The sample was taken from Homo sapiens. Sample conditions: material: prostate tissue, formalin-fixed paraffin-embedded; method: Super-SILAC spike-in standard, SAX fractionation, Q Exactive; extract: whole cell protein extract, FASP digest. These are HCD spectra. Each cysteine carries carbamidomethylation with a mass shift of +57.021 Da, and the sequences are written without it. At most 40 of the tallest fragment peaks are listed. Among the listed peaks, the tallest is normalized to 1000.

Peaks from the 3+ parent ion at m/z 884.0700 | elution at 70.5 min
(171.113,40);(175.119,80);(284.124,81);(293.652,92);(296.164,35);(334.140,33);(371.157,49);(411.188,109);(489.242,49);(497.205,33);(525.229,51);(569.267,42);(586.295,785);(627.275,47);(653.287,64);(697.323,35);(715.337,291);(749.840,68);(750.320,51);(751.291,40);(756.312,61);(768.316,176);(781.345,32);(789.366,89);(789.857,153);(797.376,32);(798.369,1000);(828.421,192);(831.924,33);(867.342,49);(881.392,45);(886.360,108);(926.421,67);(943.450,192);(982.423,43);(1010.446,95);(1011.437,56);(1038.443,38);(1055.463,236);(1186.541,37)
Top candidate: VAPGESQQEEPPTDNQDIEPGQER (fairly high)
Monoisotopic mass: 2649.1790 Da; Error: +3.4 ppm; Explained intensity: 81%; Bond coverage: 11 of 23; Species: Homo sapiens; Order not fixed by the main ion series: V1-A2, P3-Q8, P12-Q16, G21-E23
What each peak is:
* 175.12 = y1
* 489.24 = y4
* 586.30 = y5
* 293.65 = y5^2
* 715.34 = y6
* 828.42 = y7
* 943.45 = y8
* 749.84 = y13^2
* 798.37 = y14^2
* 171.11 = b2
* 797.38 = b8
* 926.42 = b9
* 1055.46 = b10
* 569.27 = y5-17
* 697.32 = y6-18
* 789.37 = y14-18^2
* 789.86 = y14-17^2
* 1038.44 = b10-17
* 284.12 = int PGE
* 371.16 = int PGES
* 411.19 = int PPTD
* 525.23 = int PPTDN
* 627.28 = int PGESQQ
* 653.29 = int PPTDNQ